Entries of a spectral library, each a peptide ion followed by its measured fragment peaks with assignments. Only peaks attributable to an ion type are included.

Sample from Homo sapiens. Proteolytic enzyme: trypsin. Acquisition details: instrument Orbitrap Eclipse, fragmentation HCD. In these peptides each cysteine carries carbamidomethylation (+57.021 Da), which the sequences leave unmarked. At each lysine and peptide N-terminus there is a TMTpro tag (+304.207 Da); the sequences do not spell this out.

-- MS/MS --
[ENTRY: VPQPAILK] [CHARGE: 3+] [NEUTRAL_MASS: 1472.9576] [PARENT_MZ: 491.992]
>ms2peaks
(141.102 9) (internal PA-CO)
(169.096 18) (internal PA)
(226.118 16) (internal PQ)
(282.180 6) (internal PAI)
(282.705 2) (y2++)
(305.213 10) (intact tag)
(376.286 11) (a1)
(394.207 3) (internal PQPA)
(404.281 100) (b1)
(451.318 59) (y1)
(501.333 3) (b2)
(564.402 56) (y2)
(601.397 7) (a3)
(629.391 88) (b3)
(677.485 26) (y3)
(748.522 7) (y4)
(780.454 3) (b5-NH3)
(797.480 10) (b5)
(845.574 8) (y5)
Match confidence: almost certain, 99%

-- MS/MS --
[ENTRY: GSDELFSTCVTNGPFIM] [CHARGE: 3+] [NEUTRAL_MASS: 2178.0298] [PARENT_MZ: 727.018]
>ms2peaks
(120.081 67) (imm F)
(150.058 15) (y1)
(263.142 8) (y2)
(269.124 5) (internal NGP)
(273.119 5) (internal TNG)
(302.150 11) (internal GPF)
(305.214 10) (intact tag)
(343.143 5) (internal TCV-H2O)
(361.154 5) (internal TCV)
(362.236 6) (b1)
(564.294 31) (b3)
(665.342 15) (a4)
(693.337 100) (b4)
(778.426 15) (a5)
(806.421 96) (b5)
(953.489 35) (b6)
(1022.509 6) (b7-H2O)
(1040.519 7) (b7)
(1123.558 5) (b8-H2O)
Match confidence: almost certain, 99%